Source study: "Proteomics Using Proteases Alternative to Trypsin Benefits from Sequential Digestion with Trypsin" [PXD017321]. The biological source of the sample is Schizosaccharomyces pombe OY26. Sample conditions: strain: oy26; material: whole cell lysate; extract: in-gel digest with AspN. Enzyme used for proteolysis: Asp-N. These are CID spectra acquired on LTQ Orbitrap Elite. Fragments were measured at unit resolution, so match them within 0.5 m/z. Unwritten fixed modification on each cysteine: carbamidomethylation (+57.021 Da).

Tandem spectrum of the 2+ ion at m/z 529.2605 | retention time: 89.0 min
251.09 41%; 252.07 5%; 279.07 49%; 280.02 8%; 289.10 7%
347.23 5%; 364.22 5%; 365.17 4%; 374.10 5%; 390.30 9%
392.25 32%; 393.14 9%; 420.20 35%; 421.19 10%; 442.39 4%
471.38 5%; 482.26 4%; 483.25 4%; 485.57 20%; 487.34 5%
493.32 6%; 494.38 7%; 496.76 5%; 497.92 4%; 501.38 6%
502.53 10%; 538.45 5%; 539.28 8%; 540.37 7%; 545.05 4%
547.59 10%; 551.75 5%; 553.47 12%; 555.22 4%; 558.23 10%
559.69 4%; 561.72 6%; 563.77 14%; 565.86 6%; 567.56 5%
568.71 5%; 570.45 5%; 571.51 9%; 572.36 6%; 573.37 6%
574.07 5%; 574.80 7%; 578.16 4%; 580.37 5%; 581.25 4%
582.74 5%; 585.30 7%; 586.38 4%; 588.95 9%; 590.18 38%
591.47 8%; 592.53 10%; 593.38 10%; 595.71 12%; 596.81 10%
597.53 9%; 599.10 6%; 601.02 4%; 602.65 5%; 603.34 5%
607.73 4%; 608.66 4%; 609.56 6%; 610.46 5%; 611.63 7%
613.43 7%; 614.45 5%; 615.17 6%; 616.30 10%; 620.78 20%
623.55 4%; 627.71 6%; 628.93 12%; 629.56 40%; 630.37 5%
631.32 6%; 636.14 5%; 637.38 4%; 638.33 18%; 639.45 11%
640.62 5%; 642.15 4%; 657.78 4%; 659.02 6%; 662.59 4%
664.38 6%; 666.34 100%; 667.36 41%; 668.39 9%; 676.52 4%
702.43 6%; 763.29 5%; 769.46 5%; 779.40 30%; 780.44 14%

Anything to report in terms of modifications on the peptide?
None.

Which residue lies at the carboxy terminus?
Arginine [R].

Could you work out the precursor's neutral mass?
By the relation M = (m/z − 1.00728) × 2, M is 1056.506 Da.

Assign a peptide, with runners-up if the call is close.
DYIFVMNR
Reliability: 0.99

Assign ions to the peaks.
a2	251.09
b2	279.07
y2	289.10
a3	364.22
y6^2	390.30
b3	392.25
b3 M+1	393.14
y3	420.20
y3 M+1	421.19
b4	539.28
b5	638.33
y5	666.34
y5 M+1	667.36
y6	779.40
y6 M+1	780.44

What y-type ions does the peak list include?
y2, y3, y5 and y6.

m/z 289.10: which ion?
The annotation at m/z 289.10 is y2, which stands for the last 2 residues (NR), charge 1+.